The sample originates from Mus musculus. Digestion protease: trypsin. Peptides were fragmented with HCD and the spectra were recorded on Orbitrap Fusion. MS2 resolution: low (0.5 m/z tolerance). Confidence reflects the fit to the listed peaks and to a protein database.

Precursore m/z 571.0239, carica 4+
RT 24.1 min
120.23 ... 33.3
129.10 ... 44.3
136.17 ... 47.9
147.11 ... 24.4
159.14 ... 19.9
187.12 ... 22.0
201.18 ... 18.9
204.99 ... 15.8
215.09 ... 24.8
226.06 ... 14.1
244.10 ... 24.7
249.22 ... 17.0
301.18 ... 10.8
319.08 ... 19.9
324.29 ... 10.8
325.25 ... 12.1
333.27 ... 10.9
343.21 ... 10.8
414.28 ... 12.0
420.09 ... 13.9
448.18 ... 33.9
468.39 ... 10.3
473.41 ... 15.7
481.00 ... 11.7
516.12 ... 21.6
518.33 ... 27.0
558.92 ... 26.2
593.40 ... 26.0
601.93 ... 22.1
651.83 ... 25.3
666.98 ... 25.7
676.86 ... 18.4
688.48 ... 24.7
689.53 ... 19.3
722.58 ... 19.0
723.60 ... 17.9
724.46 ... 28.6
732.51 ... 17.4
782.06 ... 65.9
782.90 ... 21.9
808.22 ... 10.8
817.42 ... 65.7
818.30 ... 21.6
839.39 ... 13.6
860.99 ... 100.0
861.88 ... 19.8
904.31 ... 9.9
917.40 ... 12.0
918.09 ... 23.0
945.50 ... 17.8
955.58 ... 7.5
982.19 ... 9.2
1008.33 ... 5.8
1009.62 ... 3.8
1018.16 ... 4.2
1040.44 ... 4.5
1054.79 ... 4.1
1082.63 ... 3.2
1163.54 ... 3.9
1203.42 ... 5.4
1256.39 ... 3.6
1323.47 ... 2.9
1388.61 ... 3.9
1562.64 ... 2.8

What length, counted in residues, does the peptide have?
The peptide has 21 residues.

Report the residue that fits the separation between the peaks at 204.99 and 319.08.
The gap comes to 114.09. The residue that fits is asparagine (N), residue mass 114.04.

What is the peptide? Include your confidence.
FGNELSADDYSHKEAVANSVK
Est. probability: 99%

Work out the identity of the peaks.
y16(2+)	860.99
y14(2+)	782.06
y8	817.42
immonium Y	136.17
y1-18	129.10
b4	448.18
immonium F	120.23
y5	518.33
y12(2+)	666.98
y7	688.48
y1	147.11
b17(2+)	918.09
b2-18	187.12
y8 M+1	818.30
b3	319.08
y9	945.50
b2	204.99
y9(2+)	473.41
y17(2+)	917.40
y3	333.27
b3-18	301.18
y18(2+)	982.19
b19-18(2+)	1009.62
y10	1082.63
y14	1562.64

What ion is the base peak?
m/z 860.99 represents y16(2+), namely the last 16 residues (SADDYSHKEAVANSVK), charge 2+.

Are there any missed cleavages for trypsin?
n = 1; after K13.

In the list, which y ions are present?
y1, y3, y5, y7, y8, y9, y10, y12, y14, y16, y17 and y18.

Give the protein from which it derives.
1-phosphatidylinositol 4,5-bisphosphate phosphodiesterase (Plcb4, Q91UZ1), residues 516 to 536.